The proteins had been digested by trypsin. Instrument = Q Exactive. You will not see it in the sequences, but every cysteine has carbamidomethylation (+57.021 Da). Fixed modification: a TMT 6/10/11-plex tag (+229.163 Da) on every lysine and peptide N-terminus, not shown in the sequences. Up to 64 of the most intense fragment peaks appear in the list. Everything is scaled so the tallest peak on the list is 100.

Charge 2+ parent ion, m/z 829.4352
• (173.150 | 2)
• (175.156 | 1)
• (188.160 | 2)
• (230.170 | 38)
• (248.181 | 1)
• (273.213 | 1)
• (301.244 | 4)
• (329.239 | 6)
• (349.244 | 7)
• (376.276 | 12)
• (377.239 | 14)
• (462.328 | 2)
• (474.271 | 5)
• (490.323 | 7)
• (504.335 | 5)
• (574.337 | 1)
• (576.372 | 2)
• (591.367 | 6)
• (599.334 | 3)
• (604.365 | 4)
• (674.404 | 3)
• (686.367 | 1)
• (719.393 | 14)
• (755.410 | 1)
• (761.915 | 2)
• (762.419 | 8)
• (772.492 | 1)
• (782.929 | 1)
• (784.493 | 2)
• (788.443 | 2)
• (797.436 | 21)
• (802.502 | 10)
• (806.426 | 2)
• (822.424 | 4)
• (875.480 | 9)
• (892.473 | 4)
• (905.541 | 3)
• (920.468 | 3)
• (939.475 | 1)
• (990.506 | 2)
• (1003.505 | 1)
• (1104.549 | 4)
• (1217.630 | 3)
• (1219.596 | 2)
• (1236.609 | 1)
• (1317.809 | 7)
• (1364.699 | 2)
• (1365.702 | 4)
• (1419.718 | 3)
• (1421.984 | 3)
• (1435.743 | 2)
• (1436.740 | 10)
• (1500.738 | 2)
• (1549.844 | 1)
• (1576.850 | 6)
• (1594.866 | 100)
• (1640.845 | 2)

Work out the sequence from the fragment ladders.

Precursor neutral mass is 1656.856 Da (m/z 829.4352, charge state 2+).

y series read C-terminus first; origin at water plus a proton (19.018):
y1 376.276: +357.258 = K(+229.16)
y2 504.335: +128.059 = Q
y3 591.367: +87.032 = S
y(n) 939.475: +348.108 = an unread stretch
Remainder from the last y ion to MH+: 718.39 = an unread stretch

We read the b series from the N-terminus, starting from a proton (1.007):
b1 377.239: +376.232 = F with the terminal +229.16
b2 490.323: +113.084 = L/I
b3 604.365: +114.042 = N
b4 719.393: +115.028 = D
b5 806.426: +87.033 = S
b6 920.468: +114.042 = N

Between the cleavages of b 920.468 and y 591.367, by the precursor mass: 147.04 = M(+15.99)

The peptide in the match is FLNDSNM(ox)SQK, at 1656.855 Da by calculation. Telling L from I takes more than these masses.

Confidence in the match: 0.99
What each peak is: 230.17: tag ion; 797.44: precursor-CH4SO++; 377.24: b1+; 719.39: b4+; 376.28: y1+; 875.48: y6-CH4SO+; 349.24: a1+; 490.32: b2+; 591.37: y3+; 504.34: y2+; 892.47: a6+; 1104.55: y8-CH4SO+; 604.37: b3+; 674.40: y4-CH4SO+; 1217.63: y9-CH4SO+; 920.47: b6+; 788.44: y5-CH4SO+; 990.51: y7-CH4SO+; 806.43: b5+; 462.33: a2+; 576.37: a3+; 939.48: y6+; 574.34: y3-NH3+; 1003.51: b7-CH4SO+